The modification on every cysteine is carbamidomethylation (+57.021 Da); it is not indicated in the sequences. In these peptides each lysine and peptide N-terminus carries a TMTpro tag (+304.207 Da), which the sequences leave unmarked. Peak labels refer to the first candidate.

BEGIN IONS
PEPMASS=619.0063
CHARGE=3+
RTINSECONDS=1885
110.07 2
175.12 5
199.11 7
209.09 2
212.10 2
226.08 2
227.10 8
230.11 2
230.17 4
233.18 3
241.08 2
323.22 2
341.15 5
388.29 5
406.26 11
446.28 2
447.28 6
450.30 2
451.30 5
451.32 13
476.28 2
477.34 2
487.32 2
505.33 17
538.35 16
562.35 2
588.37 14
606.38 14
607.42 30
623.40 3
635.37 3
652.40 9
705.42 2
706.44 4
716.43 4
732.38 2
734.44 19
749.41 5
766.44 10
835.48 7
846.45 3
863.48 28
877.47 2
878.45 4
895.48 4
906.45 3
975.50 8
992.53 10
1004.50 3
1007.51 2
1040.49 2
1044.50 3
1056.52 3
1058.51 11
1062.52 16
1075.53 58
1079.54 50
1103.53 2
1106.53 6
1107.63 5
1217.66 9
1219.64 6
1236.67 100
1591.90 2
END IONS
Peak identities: 451.32 (y1 +K); 538.35 (y2 +S); 652.40 (y3 +N); 766.44 (y4 +N); 895.48 (y5 +E); 992.53 (y6 +P); 406.26 (b1 +T); 505.33 (b2 +V); 606.38 (b3 +T); 734.44 (b4 +Q); 863.48 (b5 +E); 635.37 (y3-NH3); 749.41 (y4-NH3); 877.47 (y5-H2O); 878.45 (y5-NH3); 975.50 (y6-NH3); 487.32 (b2-H2O); 588.37 (b3-H2O); 716.43 (b4-H2O); 846.45 (b5-NH3); 477.34 (a2); 706.44 (a4); 835.48 (a5); 341.15 (int PEN)
Putative peptide: TVTQEPENNSK (99%)
PTMs: only the fixed ones; Elemental formula: C66[13C]14H133N17[15N]4O28; Theoretical neutral mass: 1853.9980 Da; Precursor mass error: -0.5 ppm; Explained intensity: 36%; Protein: ATP-binding cassette sub-family D member 2 (Abcd2, Q9QY44); Protein's organism: Rattus norvegicus

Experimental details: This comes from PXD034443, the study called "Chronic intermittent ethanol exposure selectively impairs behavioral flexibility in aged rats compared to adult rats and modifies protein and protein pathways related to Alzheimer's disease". Taxonomy: Rattus norvegicus. The digesting enzyme was trypsin. The measurements were made on Q Exactive HF.